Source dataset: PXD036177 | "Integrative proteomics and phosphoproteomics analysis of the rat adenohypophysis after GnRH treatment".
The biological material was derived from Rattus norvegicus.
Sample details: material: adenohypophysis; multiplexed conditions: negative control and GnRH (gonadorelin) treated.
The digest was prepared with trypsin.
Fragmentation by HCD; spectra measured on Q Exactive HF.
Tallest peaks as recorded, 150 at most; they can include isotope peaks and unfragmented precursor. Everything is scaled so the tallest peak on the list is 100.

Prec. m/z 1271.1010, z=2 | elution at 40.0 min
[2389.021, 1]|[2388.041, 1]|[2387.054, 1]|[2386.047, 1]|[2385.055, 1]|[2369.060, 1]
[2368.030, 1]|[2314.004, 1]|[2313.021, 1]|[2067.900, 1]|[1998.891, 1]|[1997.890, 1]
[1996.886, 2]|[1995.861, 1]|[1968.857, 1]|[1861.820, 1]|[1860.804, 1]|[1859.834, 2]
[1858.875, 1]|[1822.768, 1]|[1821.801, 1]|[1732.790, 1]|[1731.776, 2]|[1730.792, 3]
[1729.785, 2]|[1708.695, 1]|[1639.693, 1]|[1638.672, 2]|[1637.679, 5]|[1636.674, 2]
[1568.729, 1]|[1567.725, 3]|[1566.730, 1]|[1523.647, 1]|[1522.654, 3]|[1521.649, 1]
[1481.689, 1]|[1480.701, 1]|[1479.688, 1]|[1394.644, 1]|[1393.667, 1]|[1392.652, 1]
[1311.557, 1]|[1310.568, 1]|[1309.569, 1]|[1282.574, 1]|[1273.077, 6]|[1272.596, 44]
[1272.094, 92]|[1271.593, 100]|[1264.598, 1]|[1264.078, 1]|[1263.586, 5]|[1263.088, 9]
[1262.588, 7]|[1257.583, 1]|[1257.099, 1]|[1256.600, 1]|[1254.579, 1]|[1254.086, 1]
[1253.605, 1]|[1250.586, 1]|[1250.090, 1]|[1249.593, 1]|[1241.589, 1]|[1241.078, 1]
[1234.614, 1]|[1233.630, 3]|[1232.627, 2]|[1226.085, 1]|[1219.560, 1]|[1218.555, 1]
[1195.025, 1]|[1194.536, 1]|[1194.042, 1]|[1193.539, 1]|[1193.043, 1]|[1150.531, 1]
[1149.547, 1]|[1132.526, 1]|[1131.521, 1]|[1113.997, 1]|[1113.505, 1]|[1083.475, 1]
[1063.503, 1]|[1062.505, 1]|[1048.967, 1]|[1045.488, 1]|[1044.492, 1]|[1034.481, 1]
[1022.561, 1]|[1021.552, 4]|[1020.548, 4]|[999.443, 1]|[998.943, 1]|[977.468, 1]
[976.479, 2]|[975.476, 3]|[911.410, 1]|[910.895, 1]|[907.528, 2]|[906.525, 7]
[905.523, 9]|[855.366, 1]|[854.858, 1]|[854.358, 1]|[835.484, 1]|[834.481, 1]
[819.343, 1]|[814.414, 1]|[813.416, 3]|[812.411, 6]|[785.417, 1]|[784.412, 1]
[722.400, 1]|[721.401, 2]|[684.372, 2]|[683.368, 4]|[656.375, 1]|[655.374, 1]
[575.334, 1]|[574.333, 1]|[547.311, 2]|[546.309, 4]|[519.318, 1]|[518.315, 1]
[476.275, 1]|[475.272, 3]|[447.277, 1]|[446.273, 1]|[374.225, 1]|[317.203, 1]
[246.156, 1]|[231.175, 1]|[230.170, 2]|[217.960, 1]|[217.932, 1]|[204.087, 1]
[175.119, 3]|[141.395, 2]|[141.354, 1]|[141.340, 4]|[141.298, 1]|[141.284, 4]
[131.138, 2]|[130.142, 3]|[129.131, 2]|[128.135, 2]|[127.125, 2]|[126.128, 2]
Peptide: (+229.16)-SGTAHEYSSC(+57.02)PDDAIFQSLAR
Posterior probability: 0.99
Runners-up: none close
PTMs: a TMT 6/10/11-plex tag on the N-terminus and carbamidomethylation on C10; Calculated monoisotopic mass: 2540.1805 Da; Explained intensity: 31%; Observed mass: 2540.187 Da; Order not fixed by the main ion series: P11-D12, S18-L19
What each peak is: 126.128 is reporter ion; 127.125 is reporter ion; 128.135 is reporter ion; 129.131 is reporter ion; 130.142 is reporter ion; 131.138 is reporter ion; 175.119 is y1; 230.170 is tag ion; 231.175 is tag ion 13C; 246.156 is y2; 317.203 is b1; 374.225 is b2; 446.273 is y4; 475.272 is b3; 476.275 is b3 13C; 518.315 is a4; 519.318 is a4 13C; 546.309 is b4; 547.311 is b4 13C; 574.333 is y5; 575.334 is y5 13C; 655.374 is a5; 656.375 is a5 13C; 683.368 is b5; 684.372 is b5 13C; 721.401 is y6; 722.400 is y6 13C; 784.412 is a6; 785.417 is a6 13C; 812.411 is b6; 813.416 is b6 13C; 814.414 is b6 13C2; 834.481 is y7; 835.484 is y7 13C; 854.358 is b14++; 854.858 is b14++ 13C; 855.366 is b14++ 13C2; 905.523 is y8; 906.525 is y8 13C; 907.528 is y8 13C2; 910.895 is b15++; 975.476 is b7; 976.479 is b7 13C; 1020.548 is y9; 1021.552 is y9 13C; 1022.561 is y9 13C2; 1044.492 is b8-H2O; 1045.488 is b8-H2O 13C; 1062.505 is b8; 1063.503 is b8 13C; 1083.475 is b18-NH3++; 1131.521 is b9-H2O; 1132.526 is b9-H2O 13C; 1149.547 is b9; 1232.627 is y11; 1233.630 is y11 13C; 1262.588 is precursor-NH3++; 1263.088 is precursor-NH3++ 13C; 1263.586 is precursor-NH3++ 13C2; 1264.078 is precursor-NH3++ 13C3; 1309.569 is b10; 1310.568 is b10 13C; 1392.652 is y12; 1479.688 is y13; 1521.649 is b12; 1522.654 is b12 13C; 1523.647 is b12 13C2; 1566.730 is y14; 1636.674 is b13; 1729.785 is y15; 1730.792 is y15 13C